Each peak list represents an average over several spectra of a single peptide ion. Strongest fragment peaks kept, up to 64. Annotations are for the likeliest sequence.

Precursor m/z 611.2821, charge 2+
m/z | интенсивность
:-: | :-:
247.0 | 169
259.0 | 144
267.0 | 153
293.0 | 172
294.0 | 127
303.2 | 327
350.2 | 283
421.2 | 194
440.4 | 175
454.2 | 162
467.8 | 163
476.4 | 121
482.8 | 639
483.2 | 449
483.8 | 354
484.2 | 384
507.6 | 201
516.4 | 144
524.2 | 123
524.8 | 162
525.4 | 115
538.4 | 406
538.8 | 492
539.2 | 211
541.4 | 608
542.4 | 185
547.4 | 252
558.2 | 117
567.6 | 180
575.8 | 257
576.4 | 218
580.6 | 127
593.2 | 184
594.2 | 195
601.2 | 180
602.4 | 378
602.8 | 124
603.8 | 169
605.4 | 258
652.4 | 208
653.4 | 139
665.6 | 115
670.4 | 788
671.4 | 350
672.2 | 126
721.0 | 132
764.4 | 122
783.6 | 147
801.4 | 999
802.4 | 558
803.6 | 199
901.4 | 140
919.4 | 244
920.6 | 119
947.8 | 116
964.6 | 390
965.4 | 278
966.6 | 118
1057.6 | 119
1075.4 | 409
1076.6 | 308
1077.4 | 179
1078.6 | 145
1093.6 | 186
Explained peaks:
| m/z | ion |
|---|---|
| 303.2 | y3 |
| 440.4 | y4 |
| 541.4 | y5 |
| 670.4 | y6 |
| 801.4 | y7 |
| 964.6 | y8 |
| 482.8 | y8++ |
| 1093.6 | y9 |
| 547.4 | y9++ |
| 575.8 | y10++ |
| 421.2 | b4 |
| 919.4 | b8 |
| 1075.4 | b10 |
| 652.4 | y6-H2O |
| 764.4 | b7-H2O |
| 901.4 | b8-H2O |
| 538.4 | b10++ or y9-H2O++ |
| 602.4 | parent-H2O++ |
| 542.4 | y5 isotope |
| 671.4 | y6 isotope |
| 802.4 | y7 isotope |
| 920.6 | b8 isotope |
| 965.4 | y8 isotope |
| 1076.6 | b10 isotope |
Sequence: AGEYMETHGVK - firm
Chemical formula: C52H80N14O18S
Intensity explained: 53%

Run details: organism=Danio rerio. Fragmented by CID. Low-resolution MS/MS; allow 0.5 m/z on fragment masses.